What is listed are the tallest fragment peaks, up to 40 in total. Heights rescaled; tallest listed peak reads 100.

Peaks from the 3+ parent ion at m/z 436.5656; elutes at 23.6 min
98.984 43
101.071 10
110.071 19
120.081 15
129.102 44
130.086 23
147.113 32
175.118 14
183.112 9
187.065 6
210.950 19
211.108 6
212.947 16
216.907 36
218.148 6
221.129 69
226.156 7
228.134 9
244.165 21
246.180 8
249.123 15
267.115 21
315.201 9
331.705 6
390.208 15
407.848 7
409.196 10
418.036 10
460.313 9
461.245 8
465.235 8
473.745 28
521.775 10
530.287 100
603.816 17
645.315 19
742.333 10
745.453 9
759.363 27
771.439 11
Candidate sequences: {"TFINRNTAGTGR": "99%"}
Modified residues: none
Theoretical neutral mass: 1306.6742 Da
Explained intensity: 38%
Bonds covered: 6 of 11
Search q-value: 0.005
Stretches of unproven order: N4-T7, G9-G11
Fragment annotation: immonium F at 120.081, y1 at 175.118, a2 at 221.129, b2 at 249.123, y4 at 390.208, y5 at 461.245, y9 2+ at 473.745, y10-NH3 2+ at 521.775, y10 2+ at 530.287, y11 2+ at 603.816

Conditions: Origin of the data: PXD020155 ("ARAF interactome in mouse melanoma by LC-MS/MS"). The sample is from Mus musculus. Sample conditions: strain: NRAS-mutated mouse melanoma cells; material: cultured melanoma cells; medium: HAM F-12 with 10% fetal bovine serum; extract: anti-ARAF immunoprecipitation, on-bead tryptic digest. The protein sample was treated with trypsin for digestion. Acquisition: HCD on Q Exactive HF-X.